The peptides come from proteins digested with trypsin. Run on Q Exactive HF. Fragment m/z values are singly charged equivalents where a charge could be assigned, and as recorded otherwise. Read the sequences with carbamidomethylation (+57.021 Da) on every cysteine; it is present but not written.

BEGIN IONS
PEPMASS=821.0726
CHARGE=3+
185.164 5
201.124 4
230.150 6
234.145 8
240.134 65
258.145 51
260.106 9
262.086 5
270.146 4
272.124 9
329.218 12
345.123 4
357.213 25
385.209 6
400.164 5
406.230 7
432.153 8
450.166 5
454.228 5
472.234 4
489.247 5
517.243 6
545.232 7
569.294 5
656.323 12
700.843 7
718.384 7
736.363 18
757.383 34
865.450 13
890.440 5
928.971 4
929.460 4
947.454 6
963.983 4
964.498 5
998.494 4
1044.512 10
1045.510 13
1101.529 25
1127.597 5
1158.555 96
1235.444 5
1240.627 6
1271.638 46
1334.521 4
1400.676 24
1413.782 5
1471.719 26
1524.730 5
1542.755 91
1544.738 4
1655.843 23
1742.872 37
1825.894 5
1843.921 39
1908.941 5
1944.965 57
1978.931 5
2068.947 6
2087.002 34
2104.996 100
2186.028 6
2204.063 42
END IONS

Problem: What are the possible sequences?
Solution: GSIVCTTSIAAEIGGPGPHSYTASK (confidence 0.99)

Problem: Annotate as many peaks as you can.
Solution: 201.124: SI internal | 230.150: a3 | 234.145: y2 | 240.134: b3-H2O | 258.145: b3 | 260.106: VC internal | 262.086: CT internal | 272.124: AAE internal | 329.218: a4 | 357.213: b4 | 385.209: IAAE internal | 406.230: y4 | 450.166: CTTS internal | 489.247: a5 | 517.243: b5 | 569.294: y5 | 656.323: y6 | 700.843: y14++ | 736.363: y15++ | 890.440: y8 | 947.454: y9 | 963.983: y20-H2O++ | 1044.512: y10 | 1045.510: y10 iso1 | 1101.529: y11 | 1158.555: y12 | 1271.638: y13 | 1400.676: y14 | 1471.719: y15 | 1542.755: y16 | 1655.843: y17 | 1742.872: y18 | 1825.894: y19-H2O | 1843.921: y19 | 1944.965: y20 | 2087.002: y21-H2O | 2104.996: y21 | 2204.063: y22